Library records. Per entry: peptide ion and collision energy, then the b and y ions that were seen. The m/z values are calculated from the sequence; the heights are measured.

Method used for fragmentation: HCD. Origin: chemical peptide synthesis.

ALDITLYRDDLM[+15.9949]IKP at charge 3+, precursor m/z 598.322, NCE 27
116.071 [4] "y1+"
185.128 [23] "b2+"
244.166 [5] "y2+"
300.155 [20] "b3+"
413.239 [2] "b4+"
514.287 [1] "b5+"
583.797 [5] "y9++"
617.369 [2] "y5+"
640.339 [8] "y10++"
690.863 [33] "y11++"
747.405 [21] "y12++"
804.919 [100] "y13++"
861.461 [4] "y14++"

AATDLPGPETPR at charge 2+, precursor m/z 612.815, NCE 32
143.081 [6] "b2+"
244.129 [3] "b3+"
272.172 [3] "y2+"
359.156 [11] "b4+"
373.219 [4] "y3+"
377.198 [14] "y7++"
433.740 [2] "y8++"
472.240 [5] "b5+"
599.315 [4] "y5+"
656.336 [8] "y6+"
753.389 [100] "y7+"
866.473 [5] "y8+"
981.500 [4] "y9+"
1082.548 [2] "y10+"

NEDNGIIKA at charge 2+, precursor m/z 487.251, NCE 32
218.150 [100] "y2+"
244.093 [33] "b2+"
331.234 [49] "y3+"
359.120 [9] "b3+"
444.318 [4] "y4+"
501.340 [21] "y5+"
530.184 [6] "b5+"
615.382 [31] "y6+"
643.268 [5] "b6+"
730.409 [77] "y7+"
859.452 [18] "y8+"